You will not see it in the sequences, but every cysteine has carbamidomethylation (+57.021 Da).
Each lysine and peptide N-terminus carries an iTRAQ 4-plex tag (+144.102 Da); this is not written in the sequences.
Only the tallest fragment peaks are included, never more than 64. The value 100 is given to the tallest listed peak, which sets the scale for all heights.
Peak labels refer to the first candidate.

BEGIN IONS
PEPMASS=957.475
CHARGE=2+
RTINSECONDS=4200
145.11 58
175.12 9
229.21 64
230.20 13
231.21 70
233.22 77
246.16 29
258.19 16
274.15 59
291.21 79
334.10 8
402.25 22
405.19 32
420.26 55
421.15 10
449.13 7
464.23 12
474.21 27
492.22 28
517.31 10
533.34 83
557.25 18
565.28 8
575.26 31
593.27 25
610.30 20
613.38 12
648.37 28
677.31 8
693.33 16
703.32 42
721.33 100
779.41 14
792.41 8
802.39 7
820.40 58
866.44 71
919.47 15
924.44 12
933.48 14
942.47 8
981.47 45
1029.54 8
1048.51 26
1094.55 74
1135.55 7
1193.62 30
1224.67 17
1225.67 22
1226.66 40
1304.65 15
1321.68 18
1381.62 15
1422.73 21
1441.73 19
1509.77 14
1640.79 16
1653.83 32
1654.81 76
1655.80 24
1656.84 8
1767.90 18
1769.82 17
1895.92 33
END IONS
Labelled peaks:
291.21 → y(1)
420.26 → y(2)
533.34 → y(3)
648.37 → y(4)
779.41 → y(5)
866.44 → y(6)
981.47 → y(7)
1094.55 → y(8)
1193.62 → y(9)
1321.68 → y(10)
1422.73 → y(11)
1509.77 → y(12)
1640.79 → y(13)
274.15 → b(1)
405.19 → b(2)
492.22 → b(3)
593.27 → b(4)
721.33 → b(5)
820.40 → b(6)
933.48 → b(7)
1048.51 → b(8)
1135.55 → b(9)
1381.62 → b(11)
402.25 → y(2)-H2O
1304.65 → y(10)-NH3
474.21 → b(3)-H2O
575.26 → b(4)-H2O
703.32 → b(5)-H2O
802.39 → b(6)-H2O
246.16 → a(1)
464.23 → a(3)
565.28 → a(4)
693.33 → a(5)
792.41 → a(6)
334.10 → DSM internal
449.13 → DSMD internal
145.11 → cleaved tag
Ranking:
1. EMSTQVLDSMDIEK	firm
Mods: only the fixed ones
Formula: C74[13C]6H136N18[15N]2O29S2
Explained intensity: 64%
Protein match: Elongation factor 4 (lepA, Q5F9P9)
Residues: 35-48
Observed mass: 1912.935 Da
Order not shown by the fragments: none

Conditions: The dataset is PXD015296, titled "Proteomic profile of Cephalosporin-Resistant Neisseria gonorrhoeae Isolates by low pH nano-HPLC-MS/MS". Organism(s): Neisseria gonorrhoeae. Recorded for this sample: material: cells; medium: GC agar; time: 20 h growth; extract: whole-cell lysate, tryptic peptides; itraq channels: reference strain ATCC 49226 (114) and three cephalosporin-resistant clinical isolates (115, 116, 117). The digestion used trypsin. The instrument was Q Exactive.